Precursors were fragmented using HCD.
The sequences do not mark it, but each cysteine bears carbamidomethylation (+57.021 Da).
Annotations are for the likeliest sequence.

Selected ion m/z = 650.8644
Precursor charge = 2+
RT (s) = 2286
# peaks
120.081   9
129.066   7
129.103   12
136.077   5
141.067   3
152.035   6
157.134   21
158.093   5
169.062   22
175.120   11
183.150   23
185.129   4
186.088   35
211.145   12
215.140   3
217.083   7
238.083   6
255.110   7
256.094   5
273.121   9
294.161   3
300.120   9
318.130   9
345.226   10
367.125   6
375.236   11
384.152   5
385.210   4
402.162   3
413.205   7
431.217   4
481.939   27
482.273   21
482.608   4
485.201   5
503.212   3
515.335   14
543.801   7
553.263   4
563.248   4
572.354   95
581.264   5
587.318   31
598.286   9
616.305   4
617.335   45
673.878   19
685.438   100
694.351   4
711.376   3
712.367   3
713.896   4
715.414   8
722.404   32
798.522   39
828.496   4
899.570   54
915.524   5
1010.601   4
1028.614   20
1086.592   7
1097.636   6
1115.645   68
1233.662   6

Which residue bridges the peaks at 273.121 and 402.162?
The gap amounts to 129.041; the matching residue is glutamate (E) at residue mass 129.043.

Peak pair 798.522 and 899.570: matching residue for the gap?
Observed difference: 101.048. Matching residue: threonine (T). Residue mass: 101.048.

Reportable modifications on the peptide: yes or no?
No reportable modification.

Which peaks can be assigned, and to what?
175.120 = y1 +R | 345.226 = y3 +GL | 515.335 = y5 +GL | 572.354 = y6 +G | 685.438 = y7 +L | 798.522 = y8 +I | 899.570 = y9 +T | 1028.614 = y10 +E | 1115.645 = y11 +S | 186.088 = b2 +GQ | 273.121 = b3 +S | 402.162 = b4 +E | 503.212 = b5 +T | 1010.601 = y10-H2O | 1097.636 = y11-H2O | 169.062 = b2-NH3 | 255.110 = b3-H2O | 256.094 = b3-NH3 | 384.152 = b4-H2O | 485.201 = b5-H2O | 598.286 = b6-H2O | 711.376 = b7-H2O | 158.093 = a2 | 215.140 = TI internal | 217.083 = SE internal | 300.120 = SET-H2O internal | 318.130 = SET internal | 431.217 = SETI internal

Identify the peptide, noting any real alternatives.
GQSETILGGLGLR
Posterior probability: 0.99